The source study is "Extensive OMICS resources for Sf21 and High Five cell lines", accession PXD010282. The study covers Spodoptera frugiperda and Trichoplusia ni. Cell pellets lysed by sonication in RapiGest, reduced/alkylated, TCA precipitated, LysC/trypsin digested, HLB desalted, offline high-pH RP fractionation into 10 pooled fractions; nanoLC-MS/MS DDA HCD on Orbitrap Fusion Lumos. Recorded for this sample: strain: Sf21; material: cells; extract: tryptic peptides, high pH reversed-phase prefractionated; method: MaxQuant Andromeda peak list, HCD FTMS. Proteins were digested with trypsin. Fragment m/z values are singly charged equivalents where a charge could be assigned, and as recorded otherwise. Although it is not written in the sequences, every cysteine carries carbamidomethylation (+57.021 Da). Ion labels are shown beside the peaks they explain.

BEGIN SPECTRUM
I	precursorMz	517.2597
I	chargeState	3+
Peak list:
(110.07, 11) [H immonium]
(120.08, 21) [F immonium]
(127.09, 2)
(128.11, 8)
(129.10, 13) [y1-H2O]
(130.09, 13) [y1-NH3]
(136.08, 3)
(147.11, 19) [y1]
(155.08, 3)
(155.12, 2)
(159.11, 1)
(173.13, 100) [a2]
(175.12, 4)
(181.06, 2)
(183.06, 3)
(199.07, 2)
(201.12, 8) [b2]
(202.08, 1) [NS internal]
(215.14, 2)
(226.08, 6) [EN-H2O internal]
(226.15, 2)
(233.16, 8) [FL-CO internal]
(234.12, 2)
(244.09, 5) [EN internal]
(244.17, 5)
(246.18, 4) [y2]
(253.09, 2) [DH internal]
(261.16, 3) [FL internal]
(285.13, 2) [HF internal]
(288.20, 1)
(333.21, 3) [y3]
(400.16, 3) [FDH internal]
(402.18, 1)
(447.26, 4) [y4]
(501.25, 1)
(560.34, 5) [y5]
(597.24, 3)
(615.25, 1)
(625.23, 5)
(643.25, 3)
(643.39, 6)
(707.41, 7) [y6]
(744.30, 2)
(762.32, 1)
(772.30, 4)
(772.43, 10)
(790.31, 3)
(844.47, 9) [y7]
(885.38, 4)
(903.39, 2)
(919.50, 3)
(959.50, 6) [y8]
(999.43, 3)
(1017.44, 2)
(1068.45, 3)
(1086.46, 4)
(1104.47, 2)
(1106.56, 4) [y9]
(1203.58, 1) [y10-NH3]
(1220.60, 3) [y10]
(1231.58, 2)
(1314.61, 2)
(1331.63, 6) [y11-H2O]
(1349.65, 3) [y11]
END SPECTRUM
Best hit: SIENFDHFLNSVK, 0.99
Formula: C70H104N18O22
Theoretical neutral mass: 1548.7573 Da
Bond coverage: 11 of 12
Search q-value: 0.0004